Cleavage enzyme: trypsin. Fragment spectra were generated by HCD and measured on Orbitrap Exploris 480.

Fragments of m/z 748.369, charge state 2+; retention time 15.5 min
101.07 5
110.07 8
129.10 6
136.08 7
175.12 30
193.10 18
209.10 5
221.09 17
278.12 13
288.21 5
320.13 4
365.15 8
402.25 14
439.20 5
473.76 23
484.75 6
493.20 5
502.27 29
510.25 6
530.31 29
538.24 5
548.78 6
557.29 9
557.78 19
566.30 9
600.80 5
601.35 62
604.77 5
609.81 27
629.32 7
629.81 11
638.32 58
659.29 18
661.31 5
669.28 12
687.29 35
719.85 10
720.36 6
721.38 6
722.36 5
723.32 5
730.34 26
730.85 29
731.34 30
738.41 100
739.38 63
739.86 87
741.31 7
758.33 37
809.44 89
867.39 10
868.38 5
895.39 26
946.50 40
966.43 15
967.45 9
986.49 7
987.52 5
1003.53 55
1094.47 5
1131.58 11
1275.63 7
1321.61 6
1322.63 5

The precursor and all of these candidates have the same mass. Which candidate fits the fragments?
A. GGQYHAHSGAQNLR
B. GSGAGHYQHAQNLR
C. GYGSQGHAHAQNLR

The answer is C, GYGSQGHAHAQNLR. The b and y ions that match come to 12 for A, 14 for B and 29 for C.

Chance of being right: 0.99
Marked peaks: 101.07 (Imm-Q), 110.07 (Imm-H), 136.08 (Imm-Y), 175.12 (y1), 193.10 (a2), 209.10 (int. HA), 221.09 (b2), 278.12 (b3), 288.21 (y2), 365.15 (b4), 402.25 (y3), 473.76 (y8²⁺), 493.20 (b5), 502.27 (y9²⁺), 530.31 (y4), 557.78 (y10-NH3²⁺), 566.30 (y10²⁺), 600.80 (y11-H2O²⁺), 601.35 (y5), 604.77 (b12²⁺), 609.81 (y11²⁺), 629.32 (y12-H2O²⁺), 629.81 (y12-NH3²⁺), 638.32 (y12²⁺), 659.29 (a7), 661.31 (b13²⁺), 669.28 (b7-H2O), 687.29 (b7), 719.85 (y13²⁺), 721.38 (y6-NH3), 730.34 (a8), 738.41 (y6), 739.86 (parent-NH3²⁺), 741.31 (b8-NH3), 758.33 (b8), 809.44 (y7), 867.39 (a9), 895.39 (b9), 946.50 (y8), 966.43 (b10), 986.49 (y9-NH3), 1003.53 (y9), 1094.47 (b11), 1131.58 (y10), 1275.63 (y12), 1321.61 (b13)